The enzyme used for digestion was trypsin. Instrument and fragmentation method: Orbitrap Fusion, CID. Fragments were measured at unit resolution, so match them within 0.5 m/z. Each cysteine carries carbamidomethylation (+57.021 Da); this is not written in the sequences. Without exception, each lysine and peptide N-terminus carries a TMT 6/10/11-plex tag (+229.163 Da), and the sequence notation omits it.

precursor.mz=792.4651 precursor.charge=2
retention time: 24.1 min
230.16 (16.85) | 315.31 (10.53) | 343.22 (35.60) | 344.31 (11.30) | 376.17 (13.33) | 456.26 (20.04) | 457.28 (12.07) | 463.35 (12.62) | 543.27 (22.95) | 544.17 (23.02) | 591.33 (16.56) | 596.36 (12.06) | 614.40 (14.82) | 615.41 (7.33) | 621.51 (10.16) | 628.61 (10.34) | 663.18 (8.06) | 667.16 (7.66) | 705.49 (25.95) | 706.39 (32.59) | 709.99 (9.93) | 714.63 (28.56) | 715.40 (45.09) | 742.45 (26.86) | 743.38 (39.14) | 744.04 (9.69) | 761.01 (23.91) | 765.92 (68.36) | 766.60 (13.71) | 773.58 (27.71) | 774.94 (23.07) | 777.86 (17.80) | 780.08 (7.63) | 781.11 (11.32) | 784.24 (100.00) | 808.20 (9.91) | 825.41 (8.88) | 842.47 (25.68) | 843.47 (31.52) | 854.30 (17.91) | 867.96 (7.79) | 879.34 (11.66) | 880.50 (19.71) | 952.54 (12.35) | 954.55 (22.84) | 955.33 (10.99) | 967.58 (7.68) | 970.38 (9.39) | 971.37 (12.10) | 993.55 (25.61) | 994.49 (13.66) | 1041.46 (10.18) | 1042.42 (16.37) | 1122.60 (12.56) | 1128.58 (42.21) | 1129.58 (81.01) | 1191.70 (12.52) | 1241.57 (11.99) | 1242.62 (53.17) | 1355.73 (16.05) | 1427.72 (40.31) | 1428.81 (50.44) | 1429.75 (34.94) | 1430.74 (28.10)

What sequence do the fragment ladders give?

The precursor, m/z 792.4651 with charge state 2+, has neutral mass 1582.916 Da.

Take water plus a proton (19.018) as the start and read the y series from the C-terminus:
y1 376.17: +357.15 = K(+229.16)
y2 463.35: +87.18 = S
y3 591.33: +127.98 = Q
y4 705.49: +114.16 = N
y5 842.47: +136.98 = H
y6 970.38: +127.91 = Q
y7 1041.46: +71.08 = A
y8 1128.58: +87.12 = S
y9 1241.57: +112.99 = L/I
From the last y ion to the intact peptide (MH+): 342.35 = L/I with the terminal +229.16

Starting from a proton (1.007), the b series reads from the N-terminus:
b1 343.22: +342.21 = L/I with the terminal +229.16
b2 456.26: +113.04 = L/I
b3 543.27: +87.01 = S
b4 614.40: +71.13 = A
b5 742.45: +128.05 = Q
b7 993.55: +251.10 = a mass that would fit H + N
Final b -> MH+ less water: 572.36 = a gap, not read here

Matched to LISAQHNQSK, 1582.920 Da calc. Note that the steps do not separate L from I.

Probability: 0.99
Peak identities: [(376.17, "y1"), (463.35, "y2"), (591.33, "y3"), (705.49, "y4"), (842.47, "y5"), (970.38, "y6"), (1041.46, "y7"), (1128.58, "y8"), (1241.57, "y9"), (621.51, "y9²⁺"), (343.22, "b1"), (456.26, "b2"), (543.27, "b3"), (614.40, "b4"), (742.45, "b5"), (993.55, "b7"), (825.41, "y5-NH3"), (952.54, "y6-H2O"), (596.36, "b4-H2O"), (1191.70, "b9-NH3"), (315.31, "a1"), (615.41, "b4 13C"), (994.49, "b7 13C")]